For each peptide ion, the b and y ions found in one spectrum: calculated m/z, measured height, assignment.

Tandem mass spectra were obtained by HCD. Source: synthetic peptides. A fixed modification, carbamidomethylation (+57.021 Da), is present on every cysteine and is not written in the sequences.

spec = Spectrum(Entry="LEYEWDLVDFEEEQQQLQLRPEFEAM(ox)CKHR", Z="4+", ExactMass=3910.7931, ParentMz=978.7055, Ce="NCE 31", ions={175.12: (34, "y1"), 243.13: (100, "b2"), 312.18: (9, "y2"), 406.20: (25, "b3"), 409.69: (3, "y6^2"), 535.24: (19, "b4"), 600.30: (3, "y4"), 612.27: (6, "y9^2"), 660.79: (4, "y10^2"), 721.32: (10, "b5"), 738.85: (20, "y11^2"), 795.39: (12, "y12^2"), 818.38: (11, "y6"), 836.35: (18, "b6"), 859.42: (30, "y13^2"), 915.96: (27, "y14^2"), 979.99: (55, "y15^2"), 1044.02: (33, "y16^2"), 1108.05: (28, "y17^2"), 1172.57: (27, "y18^2"), 1237.09: (24, "y19^2"), 1301.61: (19, "y20^2"), 1345.14: (4, "b21^2"), 1375.14: (7, "y21^2"), 1483.20: (12, "b23^2")})

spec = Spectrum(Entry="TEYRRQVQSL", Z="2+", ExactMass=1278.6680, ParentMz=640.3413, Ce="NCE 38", ions={132.10: (22, "y1"), 219.13: (32, "y2"), 231.10: (37, "b2"), 347.19: (5, "y3"), 353.69: (18, "b5^2"), 417.71: (14, "b6^2"), 467.25: (10, "b7^2"), 525.30: (100, "y8^2"), 531.28: (14, "b8^2"), 550.26: (7, "b4"), 574.79: (16, "b9^2"), 589.82: (6, "y9^2"), 706.36: (10, "b5"), 730.42: (12, "y6"), 933.49: (5, "b7")})

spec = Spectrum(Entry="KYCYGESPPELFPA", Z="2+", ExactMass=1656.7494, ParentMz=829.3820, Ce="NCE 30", ions={187.11: (100, "y2"), 334.18: (13, "y3"), 493.21: (2, "b8^2"), 541.73: (2, "b9^2"), 606.26: (4, "b10^2"), 615.26: (1, "b4"), 662.80: (4, "b11^2"), 736.33: (3, "b12^2"), 770.41: (4, "y7"), 801.32: (5, "b6"), 888.36: (13, "b7"), 985.41: (2, "b8"), 1211.50: (10, "b10"), 1324.59: (9, "b11"), 1471.66: (12, "b12")})

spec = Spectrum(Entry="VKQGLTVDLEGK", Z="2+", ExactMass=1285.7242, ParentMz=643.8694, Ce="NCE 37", ions={147.11: (20, "y1"), 204.13: (100, "y2"), 228.17: (56, "b2"), 333.18: (41, "y3"), 356.23: (46, "b3"), 413.25: (3, "b4"), 446.26: (66, "y4"), 526.33: (3, "b5"), 530.29: (2, "y10^2"), 561.29: (73, "y5"), 594.34: (21, "y11^2"), 627.38: (5, "b6"), 660.36: (33, "y6"), 726.45: (2, "b7"), 761.40: (44, "y7"), 841.48: (6, "b8"), 874.49: (12, "y8"), 931.51: (64, "y9"), 954.56: (2, "b9"), 1059.57: (25, "y10"), 1187.66: (2, "y11")})

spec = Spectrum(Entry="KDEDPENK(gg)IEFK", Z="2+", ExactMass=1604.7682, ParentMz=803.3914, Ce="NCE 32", ions={147.11: (23, "y1"), 244.13: (15, "b2"), 294.18: (43, "y2"), 373.17: (11, "b3"), 423.22: (15, "y3"), 488.20: (76, "b4"), 536.31: (8, "y4"), 559.80: (6, "y8^2"), 714.29: (6, "b6"), 739.34: (6, "y11^2"), 778.45: (8, "y5"), 828.34: (5, "b7"), 892.49: (11, "y6"), 1070.47: (11, "b8"), 1118.58: (100, "y8"), 1183.56: (7, "b9"), 1233.61: (9, "y9"), 1312.60: (16, "b10"), 1477.68: (14, "y11")})

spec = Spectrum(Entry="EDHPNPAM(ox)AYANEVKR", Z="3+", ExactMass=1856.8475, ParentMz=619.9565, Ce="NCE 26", ions={175.12: (5, "y1"), 358.71: (7, "y6^2"), 381.16: (18, "b7^2"), 382.14: (41, "b3"), 440.24: (7, "y7^2"), 454.68: (39, "b8^2"), 475.76: (9, "y8^2"), 490.20: (22, "b9^2"), 531.32: (5, "y4"), 549.27: (7, "y9^2"), 593.23: (17, "b5"), 633.32: (8, "y11^2"), 645.37: (39, "y5"), 716.40: (45, "y6"), 738.87: (100, "y13^2"), 761.32: (21, "b7"), 879.47: (23, "y7"), 950.51: (31, "y8"), 979.39: (27, "b9")})

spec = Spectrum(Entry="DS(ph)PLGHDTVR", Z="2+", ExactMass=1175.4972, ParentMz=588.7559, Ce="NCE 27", ions={175.12: (20, "y1"), 274.19: (2, "y2"), 283.03: (4, "b2"), 314.16: (3, "y5^2"), 342.67: (7, "y6^2"), 375.24: (21, "y3"), 399.22: (6, "y7^2"), 447.74: (100, "y8^2"), 490.26: (23, "y4"), 627.32: (29, "y5"), 684.34: (93, "y6"), 797.43: (31, "y7"), 894.48: (9, "y8")})

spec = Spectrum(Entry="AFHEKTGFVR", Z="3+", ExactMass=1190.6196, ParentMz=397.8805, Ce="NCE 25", ions={175.12: (7, "y1"), 211.13: (2, "y3^2"), 219.11: (10, "b2"), 274.19: (10, "y2"), 290.17: (6, "y5^2"), 307.16: (2, "b5^2"), 354.21: (3, "y6^2"), 356.17: (10, "b3"), 357.68: (6, "b6^2"), 418.73: (9, "y7^2"), 421.26: (10, "y3"), 478.28: (30, "y4"), 485.21: (5, "b4"), 487.26: (100, "y8^2"), 560.80: (14, "y9^2"), 579.32: (14, "y5"), 613.31: (3, "b5"), 707.42: (9, "y6"), 836.46: (7, "y7")})

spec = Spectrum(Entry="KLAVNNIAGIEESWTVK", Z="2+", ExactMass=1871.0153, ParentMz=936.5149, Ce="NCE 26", ions={147.11: (19, "y1"), 242.19: (11, "b2"), 246.18: (16, "y2"), 313.22: (13, "b3"), 347.23: (30, "y3"), 412.29: (32, "b4"), 526.33: (6, "b5"), 533.31: (10, "y4"), 620.34: (26, "y5"), 640.38: (6, "b6"), 749.38: (18, "y6"), 753.46: (54, "b7"), 813.93: (4, "b15^2"), 824.50: (32, "b8"), 872.47: (13, "y16^2"), 878.43: (35, "y7"), 991.51: (4, "y8"), 994.60: (24, "b10"), 1048.53: (49, "y9"), 1119.57: (100, "y10"), 1123.65: (4, "b11"), 1232.65: (21, "y11"), 1252.69: (15, "b12"), 1346.70: (19, "y12"), 1460.74: (24, "y13"), 1525.80: (5, "b14"), 1559.81: (6, "y14"), 1630.84: (6, "y15")})

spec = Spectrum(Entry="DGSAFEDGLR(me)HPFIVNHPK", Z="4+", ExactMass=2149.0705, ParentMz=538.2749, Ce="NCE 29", ions={147.11: (3, "y1"), 173.06: (34, "b2"), 191.12: (9, "y3^2"), 244.17: (38, "y2"), 260.09: (14, "b3"), 476.27: (58, "y8^2"), 476.95: (12, "y12^3"), 495.27: (6, "y4"), 515.29: (8, "y13^3"), 558.30: (27, "y14^3"), 594.34: (21, "y5"), 607.32: (100, "y15^3"), 629.86: (3, "y10^2"), 631.00: (75, "y16^3"), 660.01: (51, "y17^3"), 679.02: (16, "y18^3"), 707.42: (27, "y6"), 714.91: (14, "y12^2"), 772.43: (20, "y13^2"), 836.95: (20, "y14^2"), 854.49: (10, "y7"), 910.48: (7, "y15^2"), 951.54: (8, "y8")})

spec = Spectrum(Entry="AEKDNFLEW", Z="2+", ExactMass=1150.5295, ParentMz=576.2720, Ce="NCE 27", ions={201.09: (10, "b2"), 205.10: (100, "y1"), 329.18: (2, "b3"), 334.14: (18, "y2"), 353.16: (4, "b6^2"), 409.71: (3, "b7^2"), 444.21: (7, "b4"), 447.22: (2, "y3"), 474.23: (2, "b8^2"), 558.25: (9, "b5"), 594.29: (1, "y4"), 705.32: (39, "b6"), 818.40: (42, "b7"), 947.45: (78, "b8"), 951.46: (22, "y7"), 1080.50: (2, "y8")})

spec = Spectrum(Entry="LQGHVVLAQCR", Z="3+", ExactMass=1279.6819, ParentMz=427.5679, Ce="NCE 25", ions={175.12: (4, "y1"), 218.62: (3, "b4^2"), 232.11: (3, "y3^2"), 242.15: (9, "b2"), 267.63: (7, "y4^2"), 268.15: (12, "b5^2"), 317.69: (18, "b6^2"), 324.17: (9, "y5^2"), 335.15: (16, "y2"), 373.70: (2, "y6^2"), 374.23: (5, "b7^2"), 436.23: (29, "b4"), 463.21: (50, "y3"), 491.77: (14, "y8^2"), 520.28: (46, "y9^2"), 534.25: (100, "y4"), 535.30: (26, "b5"), 584.31: (46, "y10^2"), 634.37: (43, "b6"), 647.33: (100, "y5"), 746.40: (46, "y6"), 818.49: (3, "b8"), 845.47: (22, "y7")})

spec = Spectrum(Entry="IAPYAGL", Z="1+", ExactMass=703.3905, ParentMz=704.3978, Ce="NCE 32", ions={132.10: (3, "y1"), 185.13: (4, "b2"), 189.12: (4, "y2"), 260.16: (9, "y3"), 282.18: (7, "b3"), 423.22: (11, "y4"), 445.24: (8, "b4"), 516.28: (6, "b5"), 520.28: (100, "y5"), 573.30: (3, "b6"), 591.31: (11, "y6")})